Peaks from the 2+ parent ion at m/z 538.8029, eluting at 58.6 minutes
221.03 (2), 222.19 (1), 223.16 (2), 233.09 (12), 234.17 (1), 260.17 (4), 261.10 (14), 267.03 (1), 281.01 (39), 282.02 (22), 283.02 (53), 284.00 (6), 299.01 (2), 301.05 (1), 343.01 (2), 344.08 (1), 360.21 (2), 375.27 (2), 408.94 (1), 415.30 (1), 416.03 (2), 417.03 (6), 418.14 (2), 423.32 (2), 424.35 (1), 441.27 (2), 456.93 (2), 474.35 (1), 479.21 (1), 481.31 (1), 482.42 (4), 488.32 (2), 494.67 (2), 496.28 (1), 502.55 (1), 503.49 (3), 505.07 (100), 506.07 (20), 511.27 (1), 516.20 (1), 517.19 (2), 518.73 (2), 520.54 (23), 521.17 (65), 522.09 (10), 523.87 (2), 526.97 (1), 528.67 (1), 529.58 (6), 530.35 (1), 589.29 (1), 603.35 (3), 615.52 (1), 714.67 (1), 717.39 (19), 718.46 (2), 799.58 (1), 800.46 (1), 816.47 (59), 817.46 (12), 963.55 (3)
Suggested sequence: LFVNDLDLK [99%]
Formula: C50H81N11O15
Monoisotopic mass: 1075.5914 Da
Error: -0.1 ppm
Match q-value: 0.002
Residues whose order the peaks leave open: D5-D7, L8-K9
Interpreted peaks:
y2	260.17
y5	603.35
y6	717.39
y7	816.47
y8	963.55
y8++	482.42
b2	261.10
b3	360.21
b7	817.46
a2	233.09
y6 isotope	718.46

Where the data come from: The peptides result from digestion with trypsin. The peptide ions were fragmented by CID; the mass spectrometer was LTQ Orbitrap Velos. Fragment masses are of low resolution, good to about 0.5 m/z.